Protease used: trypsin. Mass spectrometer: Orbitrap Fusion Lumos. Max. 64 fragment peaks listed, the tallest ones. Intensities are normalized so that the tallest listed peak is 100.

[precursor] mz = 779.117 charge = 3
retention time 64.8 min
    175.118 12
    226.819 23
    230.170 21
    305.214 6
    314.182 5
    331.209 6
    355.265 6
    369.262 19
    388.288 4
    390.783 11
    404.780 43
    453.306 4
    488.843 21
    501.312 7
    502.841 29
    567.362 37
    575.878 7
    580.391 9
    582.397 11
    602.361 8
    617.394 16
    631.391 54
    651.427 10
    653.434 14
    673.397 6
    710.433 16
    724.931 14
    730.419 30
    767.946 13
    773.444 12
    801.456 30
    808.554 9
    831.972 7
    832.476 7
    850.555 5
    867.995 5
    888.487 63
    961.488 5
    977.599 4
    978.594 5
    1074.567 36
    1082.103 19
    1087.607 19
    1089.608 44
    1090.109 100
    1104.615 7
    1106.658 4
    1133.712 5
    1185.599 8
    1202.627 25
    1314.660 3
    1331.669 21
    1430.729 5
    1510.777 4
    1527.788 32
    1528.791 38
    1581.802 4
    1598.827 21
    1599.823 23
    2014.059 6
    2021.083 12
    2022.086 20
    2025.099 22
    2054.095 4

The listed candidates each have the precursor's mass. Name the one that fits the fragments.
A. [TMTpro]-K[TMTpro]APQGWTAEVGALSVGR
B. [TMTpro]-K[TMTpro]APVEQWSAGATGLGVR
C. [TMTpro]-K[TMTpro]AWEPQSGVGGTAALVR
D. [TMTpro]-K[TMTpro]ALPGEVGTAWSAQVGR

[TMTpro]-K[TMTpro]APVEQWSAGATGLGVR, choice B. Matched b and y fragment ions: 11 for A, 24 for B, 6 for C and 7 for D.

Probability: 99%
Interpreted peaks: 175.118 y1, 305.214 intact tag, 314.182 y3-NH3, 331.209 y3, 369.262 b1++, 404.780 b2++, 453.306 b3++, 501.312 y5, 502.841 b4++, 567.362 b5++, 602.361 y6, 631.391 b6++, 673.397 y7, 730.419 y8, 767.946 b8++, 773.444 parent-NH3+++, 801.456 y9, 808.554 b2, 831.972 b10++, 832.476 b10++ isotope, 888.487 y10, 1074.567 y11, 1133.712 b5, 1185.599 y12-NH3, 1202.627 y12, 1331.669 y13, 1430.729 y14, 1527.788 y15, 1528.791 y15 isotope, 1581.802 y16-NH3, 1598.827 y16, 1599.823 y16 isotope